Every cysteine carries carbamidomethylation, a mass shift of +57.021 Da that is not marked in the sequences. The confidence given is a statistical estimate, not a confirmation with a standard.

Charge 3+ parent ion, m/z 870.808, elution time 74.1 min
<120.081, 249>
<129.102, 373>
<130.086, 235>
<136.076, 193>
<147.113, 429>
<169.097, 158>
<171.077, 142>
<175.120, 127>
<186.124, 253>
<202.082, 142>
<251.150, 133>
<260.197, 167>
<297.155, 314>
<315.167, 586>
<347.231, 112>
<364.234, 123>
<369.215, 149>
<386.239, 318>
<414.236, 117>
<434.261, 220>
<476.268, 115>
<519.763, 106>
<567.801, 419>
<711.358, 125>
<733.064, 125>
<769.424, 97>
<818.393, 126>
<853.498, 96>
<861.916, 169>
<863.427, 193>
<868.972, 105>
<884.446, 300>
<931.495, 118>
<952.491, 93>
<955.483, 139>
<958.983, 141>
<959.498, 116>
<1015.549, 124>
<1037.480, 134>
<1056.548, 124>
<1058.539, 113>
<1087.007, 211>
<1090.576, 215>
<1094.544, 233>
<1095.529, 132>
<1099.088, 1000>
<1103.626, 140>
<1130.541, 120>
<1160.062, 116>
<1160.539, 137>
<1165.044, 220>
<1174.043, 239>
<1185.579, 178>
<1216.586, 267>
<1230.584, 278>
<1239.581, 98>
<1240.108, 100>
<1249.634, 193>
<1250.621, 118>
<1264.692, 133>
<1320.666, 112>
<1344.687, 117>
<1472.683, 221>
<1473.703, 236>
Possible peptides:
1) ISNVPAISNKLEHLYLNNNSIEK: 90%
Modifications: none | Molecular formula: C115H188N32O37 | Backbone bonds with an ion: 8 of 22 | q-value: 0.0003 | Taxon: Mus musculus | Precursor neutral mass: 2609.402 Da
What each peak is: y1-H2O = 129.102, y1-NH3 = 130.086, imm(Y) = 136.076, y1 = 147.113, b3-H2O = 297.155, b3 = 315.167, internal-PAIS = 369.215, a4 = 386.239, b4 = 414.236, y4 = 476.268, y7 = 818.393, y8 = 931.495, y19-NH3++ = 1090.576, y9 = 1094.544, y19++ = 1099.088, y11 = 1344.687
Probable co-eluting peptide: LQRELEDATETADAMNREVSSLK (3+, m/z 869.43): y2 = 260.197, y3 = 347.231, y4 = 434.261, b6 = 769.424, b7 = 884.446, b8 = 955.483, b10 = 1185.579, y12 = 1320.666, b13 = 1472.683

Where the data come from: Sample: Mus musculus. Experimental condition: material: extracellular matrix deposited by neonatal dermal fibroblasts; genotype: wild type; extract: decellularized matrix, urea solubilized, deglycosylated, Lys-C/trypsin digest. Proteins were proteolysed with trypsin. The mass spectrometer used for acquisition was LTQ Orbitrap Velos.